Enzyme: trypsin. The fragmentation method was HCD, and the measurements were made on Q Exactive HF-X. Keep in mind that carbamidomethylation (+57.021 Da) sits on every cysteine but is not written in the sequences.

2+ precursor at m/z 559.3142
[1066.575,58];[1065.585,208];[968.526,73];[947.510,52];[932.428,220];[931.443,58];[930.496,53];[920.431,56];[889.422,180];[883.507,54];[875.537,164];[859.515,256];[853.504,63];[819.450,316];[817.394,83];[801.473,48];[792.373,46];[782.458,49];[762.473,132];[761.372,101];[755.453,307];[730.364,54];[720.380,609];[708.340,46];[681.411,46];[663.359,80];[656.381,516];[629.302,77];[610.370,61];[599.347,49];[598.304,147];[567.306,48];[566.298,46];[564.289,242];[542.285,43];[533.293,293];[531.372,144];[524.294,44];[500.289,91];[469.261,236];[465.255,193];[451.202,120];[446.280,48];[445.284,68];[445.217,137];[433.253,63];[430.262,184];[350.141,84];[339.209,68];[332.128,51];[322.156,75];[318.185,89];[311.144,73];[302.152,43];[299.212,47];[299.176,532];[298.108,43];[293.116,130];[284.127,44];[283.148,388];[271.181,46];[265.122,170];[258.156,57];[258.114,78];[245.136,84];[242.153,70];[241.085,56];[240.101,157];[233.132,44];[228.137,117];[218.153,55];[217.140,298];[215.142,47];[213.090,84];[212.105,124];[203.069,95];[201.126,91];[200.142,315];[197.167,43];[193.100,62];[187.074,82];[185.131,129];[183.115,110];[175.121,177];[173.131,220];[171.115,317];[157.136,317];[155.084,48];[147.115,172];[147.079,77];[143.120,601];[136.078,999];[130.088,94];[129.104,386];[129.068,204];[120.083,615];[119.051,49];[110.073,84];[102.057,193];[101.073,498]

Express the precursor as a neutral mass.
The m/z less the proton mass (1.00728), all multiplied by 2, is 1116.614 Da.

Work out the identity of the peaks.
imm. Q	101.073
imm. E	102.057
a2	143.120
b2	171.115
y1	175.121
a3	271.181
b3	299.176
y2	322.156
y3	451.202
y8-H2O 2+	465.255
y4-CH4SO	500.289
y4	564.289
y6-CH4SO	656.381
y5	663.359
y6	720.380
y7-CH4SO	755.453
y7	819.450
y8-CH4SO	883.507
y8	947.510

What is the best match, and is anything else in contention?
GLQVGVLEM(ox)R
Reliability: very high
Likely also present: YFSDVPDATAHVNLK, charge 3, m/z 559.62; its peaks: y1 147.115, b2 311.144, y6 681.411, y7 782.458, y8 853.504, y9 968.526, y10 1065.585